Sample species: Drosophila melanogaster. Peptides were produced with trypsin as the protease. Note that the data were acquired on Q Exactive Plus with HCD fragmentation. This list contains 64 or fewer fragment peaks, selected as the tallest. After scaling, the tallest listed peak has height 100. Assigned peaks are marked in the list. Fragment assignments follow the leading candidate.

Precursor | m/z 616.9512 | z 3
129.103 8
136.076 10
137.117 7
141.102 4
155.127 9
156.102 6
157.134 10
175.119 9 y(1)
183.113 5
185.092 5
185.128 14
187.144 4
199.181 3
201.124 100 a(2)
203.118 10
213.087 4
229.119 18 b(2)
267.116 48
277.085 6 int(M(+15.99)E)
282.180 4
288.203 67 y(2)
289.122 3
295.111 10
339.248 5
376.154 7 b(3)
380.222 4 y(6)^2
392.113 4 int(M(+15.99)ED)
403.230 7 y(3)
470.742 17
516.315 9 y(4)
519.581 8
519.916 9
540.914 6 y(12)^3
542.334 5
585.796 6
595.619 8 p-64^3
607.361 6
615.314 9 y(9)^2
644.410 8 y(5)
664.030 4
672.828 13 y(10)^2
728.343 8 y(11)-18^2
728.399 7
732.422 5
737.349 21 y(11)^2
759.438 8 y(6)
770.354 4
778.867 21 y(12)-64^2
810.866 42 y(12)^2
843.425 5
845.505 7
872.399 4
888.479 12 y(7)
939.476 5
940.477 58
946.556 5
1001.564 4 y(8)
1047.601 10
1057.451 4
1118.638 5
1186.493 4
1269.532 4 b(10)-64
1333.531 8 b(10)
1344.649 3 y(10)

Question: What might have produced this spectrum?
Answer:
1. DIM(+15.99)EDC(+125.05)IEDKLDLR, probability 99%